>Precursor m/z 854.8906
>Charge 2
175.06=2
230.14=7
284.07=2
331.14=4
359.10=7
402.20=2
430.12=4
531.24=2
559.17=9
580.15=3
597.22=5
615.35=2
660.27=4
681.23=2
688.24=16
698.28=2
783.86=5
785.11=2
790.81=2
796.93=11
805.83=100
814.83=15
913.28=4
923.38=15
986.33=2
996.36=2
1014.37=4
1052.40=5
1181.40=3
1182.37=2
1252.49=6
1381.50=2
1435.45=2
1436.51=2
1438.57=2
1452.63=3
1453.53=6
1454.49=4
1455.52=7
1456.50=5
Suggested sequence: [+229.1629]-EAEEPQTPAQGS[+79.9663]R (75%); or [+229.1629]-EAEEPQT[+79.9663]PAQGSR (25%)
Organism: Homo sapiens
Assignments (first sequence): 805.83 = prec-98(2+) | 688.24 = b4 | 923.38 = y9-98 | 559.17 = b3 | 359.10 = b1 | 1252.49 = y12-98 | 597.22 = y6-98 | 1052.40 = y10-98 | 430.12 = b2 | 913.28 = b6 | 660.27 = a4 | 331.14 = a1 | 1014.37 = b7 | 1181.40 = y11-98 | 580.15 = y5-18 | 531.24 = a3 | 402.20 = a2 | 175.06 = y1 | 1436.51 = b12-98 | 698.28 = y7-98 | 996.36 = b7-18

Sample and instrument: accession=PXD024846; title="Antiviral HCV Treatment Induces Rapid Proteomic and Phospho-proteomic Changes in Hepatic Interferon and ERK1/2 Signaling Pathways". organism=Homo sapiens. MS used: Orbitrap Fusion. Low-resolution MS/MS; allow 0.5 m/z on fragment masses.